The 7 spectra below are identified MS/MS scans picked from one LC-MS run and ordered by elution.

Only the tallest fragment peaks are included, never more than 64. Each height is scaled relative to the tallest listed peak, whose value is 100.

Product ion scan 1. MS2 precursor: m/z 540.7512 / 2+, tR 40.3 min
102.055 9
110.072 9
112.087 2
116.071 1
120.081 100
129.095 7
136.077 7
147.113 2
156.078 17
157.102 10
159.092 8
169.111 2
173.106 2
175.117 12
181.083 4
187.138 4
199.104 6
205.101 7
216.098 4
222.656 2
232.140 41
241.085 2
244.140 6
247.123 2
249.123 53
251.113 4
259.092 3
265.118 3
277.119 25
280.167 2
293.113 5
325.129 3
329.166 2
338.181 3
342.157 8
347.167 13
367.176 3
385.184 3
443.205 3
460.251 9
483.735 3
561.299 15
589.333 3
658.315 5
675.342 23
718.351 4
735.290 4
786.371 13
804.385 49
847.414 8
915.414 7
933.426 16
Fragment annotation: 120.081: imm. F; 249.123: a2; 804.385: y7; 232.140: y2; 277.119: b2; 675.342: y6; 933.426: y8; 561.299: y5; 786.371: y7-H2O; 347.167: y3; 175.117: y1; 102.055: imm. E; 460.251: y4; 915.414: y8-H2O; 658.315: y6-NH3; 216.098: int NT; 259.092: int EE; 112.087: imm. R-NH3; 329.166: y6-H2O++
Suggested sequence: FEENTLDGR
Assignment confidence: secure, 99%
PTMs: none
Calculated monoisotopic mass: 1079.4884 Da
Precursor mass error: -0.5 ppm
Source protein: Fatty acid binding protein 5 (FABP5, A0A1D5PPQ2)
Protein's organism: Gallus gallus
Order not shown by the fragments: none

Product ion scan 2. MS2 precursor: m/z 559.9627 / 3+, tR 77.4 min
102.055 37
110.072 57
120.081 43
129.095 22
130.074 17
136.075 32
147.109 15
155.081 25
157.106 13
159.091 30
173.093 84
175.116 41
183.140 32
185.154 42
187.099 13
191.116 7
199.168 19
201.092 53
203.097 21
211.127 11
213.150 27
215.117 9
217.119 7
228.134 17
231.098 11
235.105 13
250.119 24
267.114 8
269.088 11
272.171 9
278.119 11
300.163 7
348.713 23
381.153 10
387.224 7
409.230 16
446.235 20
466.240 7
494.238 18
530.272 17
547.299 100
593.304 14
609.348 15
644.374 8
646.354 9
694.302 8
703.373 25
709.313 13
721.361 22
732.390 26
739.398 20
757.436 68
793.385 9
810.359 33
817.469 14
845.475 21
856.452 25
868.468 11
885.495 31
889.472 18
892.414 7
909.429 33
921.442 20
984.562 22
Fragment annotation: 547.299: y4; 173.093: a2; 757.436: y6; 110.072: imm. H; 120.081: imm. F; 175.116: y1; 102.055: imm. E; 885.495: y7; 984.562: y8; 739.398: y12++; 921.442: b8; 494.238: int LNEH; 530.272: y4-NH3; 157.106: y1-H2O; 868.468: y7-NH3; 381.153: int NEH; 793.385: b7
Suggested sequence: AELNEHVQPLPFQR
Assignment confidence: probable, 90%
PTMs: none
Calculated monoisotopic mass: 1676.8635 Da
Precursor mass error: +1.7 ppm
Source protein: Complement factor D (CFD, A0A8V1A987)
Protein's organism: Gallus gallus
Order not shown by the fragments: A1-E2, L3-H6, P9-L10, P11-Q13

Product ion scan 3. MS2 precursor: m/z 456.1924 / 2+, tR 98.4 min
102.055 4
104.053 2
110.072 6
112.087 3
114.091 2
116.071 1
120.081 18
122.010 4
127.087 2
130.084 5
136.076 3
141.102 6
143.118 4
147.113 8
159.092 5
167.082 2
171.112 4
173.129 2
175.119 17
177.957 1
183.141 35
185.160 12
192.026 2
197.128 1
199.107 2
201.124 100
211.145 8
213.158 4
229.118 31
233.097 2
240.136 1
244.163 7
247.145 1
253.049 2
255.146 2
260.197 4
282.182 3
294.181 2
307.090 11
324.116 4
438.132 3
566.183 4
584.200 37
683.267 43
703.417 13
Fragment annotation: 201.124: a2; 683.267: y5; 584.200: y4; 229.118: b2; 175.119: y1; 307.090: y2-NH3; 324.116: y2; 213.158: int LV; 566.183: y4-H2O; 102.055: imm. E; 438.132: y3-NH3; 112.087: imm. R-NH3; 104.053: imm. M
Suggested sequence: DLVEMC(mmts)R
Assignment confidence: probable, 90%
PTMs: methylthio (MMTS) blocking on C6
Calculated monoisotopic mass: 910.3711 Da
Precursor mass error: -0.9 ppm
Order not shown by the fragments: D1-L2, E4-M5

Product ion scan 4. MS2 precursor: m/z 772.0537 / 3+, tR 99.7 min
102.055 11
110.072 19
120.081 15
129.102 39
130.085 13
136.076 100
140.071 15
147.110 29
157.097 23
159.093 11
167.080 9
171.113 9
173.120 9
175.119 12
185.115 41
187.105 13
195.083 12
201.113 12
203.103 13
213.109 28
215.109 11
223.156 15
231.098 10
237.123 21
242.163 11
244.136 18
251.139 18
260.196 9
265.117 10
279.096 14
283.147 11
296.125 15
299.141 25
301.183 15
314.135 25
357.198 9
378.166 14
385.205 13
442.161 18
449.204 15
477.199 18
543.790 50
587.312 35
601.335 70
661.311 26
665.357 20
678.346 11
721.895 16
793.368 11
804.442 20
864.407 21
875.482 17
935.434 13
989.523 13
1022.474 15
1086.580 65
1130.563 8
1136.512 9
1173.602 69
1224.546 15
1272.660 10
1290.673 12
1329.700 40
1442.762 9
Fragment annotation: 136.076: imm. Y; 1173.602: y11; 1086.580: y10; 543.790: y10++; 1329.700: y13; 129.102: y1-H2O; 587.312: y11++; 147.110: y1; 314.135: b3-H2O; 157.097: int GV; 237.123: int TY-CO; 804.442: y7; 665.357: y13++; 477.199: b4-H2O; 442.161: int YYD; 875.482: y8; 721.895: y14++; 279.096: int YD; 378.166: int YDV; 187.105: int VS; 130.085: y1-NH3; 385.205: int DVLG; 989.523: y9; 203.103: a2; 102.055: a1; 231.098: b2; 265.117: int TY; 1272.660: y12; 1442.762: y14; 171.113: int LG
Suggested sequence: ETTYYDVLGVSPNASAEELKK
Assignment confidence: secure, 99%
PTMs: none
Calculated monoisotopic mass: 2313.1376 Da
Precursor mass error: +0.7 ppm
Order not shown by the fragments: E1-T2, T3-V7, S15-K20

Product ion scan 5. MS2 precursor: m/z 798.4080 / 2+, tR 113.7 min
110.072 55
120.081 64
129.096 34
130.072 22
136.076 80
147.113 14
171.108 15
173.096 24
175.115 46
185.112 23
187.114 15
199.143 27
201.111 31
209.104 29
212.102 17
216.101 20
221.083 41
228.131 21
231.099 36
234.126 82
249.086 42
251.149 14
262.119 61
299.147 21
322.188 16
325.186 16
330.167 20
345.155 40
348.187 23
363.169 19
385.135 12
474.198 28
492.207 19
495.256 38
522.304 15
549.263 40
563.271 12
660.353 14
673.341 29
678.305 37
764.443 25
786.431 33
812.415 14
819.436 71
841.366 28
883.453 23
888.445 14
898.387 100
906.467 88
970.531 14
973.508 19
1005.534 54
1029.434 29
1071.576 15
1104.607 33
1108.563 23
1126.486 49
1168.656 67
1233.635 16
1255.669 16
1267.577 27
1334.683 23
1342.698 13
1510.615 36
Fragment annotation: 906.467: y8; 234.126: a2; 819.436: y7; 120.081: imm. F; 262.119: b2; 1005.534: y9; 345.155: b3-H2O; 495.256: y4; 1104.607: y10; 474.198: b4-H2O; 1334.683: y12; 348.187: y3; 330.167: int TEV; 363.169: b3; 492.207: b4; 1233.635: y11; 325.186: int PNI; 147.113: y1; 888.445: y8-H2O
Suggested sequence: NFTEVVSPNIFNSK
Assignment confidence: secure, 99%
PTMs: none
Calculated monoisotopic mass: 1594.7991 Da
Precursor mass error: +1.5 ppm
Source protein: threonine--tRNA ligase (TARSL2, A0A8V1A0B9)
Protein's organism: Gallus gallus
Order not shown by the fragments: N1-F2, P8-I10, N12-S13
Probable second peptide in the scan: VC(mmts)ISILHAPGDDPMGYESSAER, 3+, precursor 798.35. Ions: 549.263: y5; 678.305: y6; 812.415: b7; 841.366: y7; 883.453: b8; 898.387: y8; 1029.434: y9; 1126.486: y10; 1267.577: b12; 1510.615: y14

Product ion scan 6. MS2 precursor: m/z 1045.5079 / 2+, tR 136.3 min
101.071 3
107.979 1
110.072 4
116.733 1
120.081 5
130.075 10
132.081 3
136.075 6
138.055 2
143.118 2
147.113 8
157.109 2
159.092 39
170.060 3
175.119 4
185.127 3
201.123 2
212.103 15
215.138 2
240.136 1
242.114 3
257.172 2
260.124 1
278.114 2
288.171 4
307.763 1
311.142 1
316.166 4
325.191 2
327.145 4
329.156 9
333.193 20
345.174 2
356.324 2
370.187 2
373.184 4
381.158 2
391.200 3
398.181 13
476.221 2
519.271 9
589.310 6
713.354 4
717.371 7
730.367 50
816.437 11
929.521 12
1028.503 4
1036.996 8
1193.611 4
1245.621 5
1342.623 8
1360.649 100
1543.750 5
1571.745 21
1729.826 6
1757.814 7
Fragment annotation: 1360.649: b12; 730.367: y5; 159.092: imm. W; 1571.745: b14; 333.193: y2; 212.103: int PN; 398.181: int PNW; 929.521: b8; 816.437: b7; 519.271: y3; 329.156: b3; 1036.996: precursor-NH3++; 147.113: y1; 1757.814: b15; 717.371: b6; 1729.826: a15; 589.310: b5; 120.081: imm. F; 1245.621: b11; 1543.750: a14; 316.166: y2-NH3; 101.071: imm. Q; 476.221: b4
Suggested sequence: RGDFIQVLDNSDPNWWK
Assignment confidence: secure, 99%
PTMs: none
Calculated monoisotopic mass: 2089.0017 Da
Precursor mass error: -0.2 ppm
Source protein: Growth factor receptor-bound protein 2 (GRB2, Q07883)
Protein's organism: Gallus gallus
Order not shown by the fragments: R1-D3, D9-S11, P13-N14

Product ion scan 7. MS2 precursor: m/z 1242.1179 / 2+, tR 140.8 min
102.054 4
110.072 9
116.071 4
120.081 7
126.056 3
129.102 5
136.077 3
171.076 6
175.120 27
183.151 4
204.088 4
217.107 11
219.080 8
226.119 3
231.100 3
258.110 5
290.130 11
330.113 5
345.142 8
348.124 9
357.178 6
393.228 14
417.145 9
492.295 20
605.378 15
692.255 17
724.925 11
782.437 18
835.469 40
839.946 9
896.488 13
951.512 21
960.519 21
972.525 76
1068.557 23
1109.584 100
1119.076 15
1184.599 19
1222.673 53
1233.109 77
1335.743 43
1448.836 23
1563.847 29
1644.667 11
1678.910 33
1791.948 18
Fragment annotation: 1109.584: y9; 1233.109: precursor-H2O++; 972.525: y8; 1222.673: y10; 1335.743: y11; 835.469: y7; 1678.910: y14; 1563.847: y13; 175.120: y1; 1448.836: y12; 1068.557: y18++; 951.512: y16-H2O++; 960.519: y16++; 492.295: y4; 1184.599: y20++; 1791.948: y15; 782.437: y13++; 692.255: b6; 605.378: y5; 1119.076: y19++; 393.228: y3; 896.488: y15++; 724.925: y12++; 348.124: b3; 110.072: imm. H; 417.145: b4-H2O; 839.946: y14++; 345.142: int SEQ; 219.080: a2; 120.081: imm. F; 357.178: int QLD; 258.110: int EQ; 330.113: b3-H2O; 102.054: imm. E
Suggested sequence: DMTSEQLDDILLHHTEIVFAR
Assignment confidence: secure, 99%
PTMs: none
Calculated monoisotopic mass: 2482.2162 Da
Precursor mass error: +2.0 ppm
Order not shown by the fragments: S4-E5, T15-E16, F19-A20

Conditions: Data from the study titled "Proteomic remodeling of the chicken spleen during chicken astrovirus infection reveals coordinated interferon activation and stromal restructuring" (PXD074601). Species of origin: Gallus gallus. Recorded for this sample: strain: specific-pathogen-free White Leghorn; material: spleen; time: 4 days post-infection. Protease used: trypsin. Note that the instrument was Q Exactive.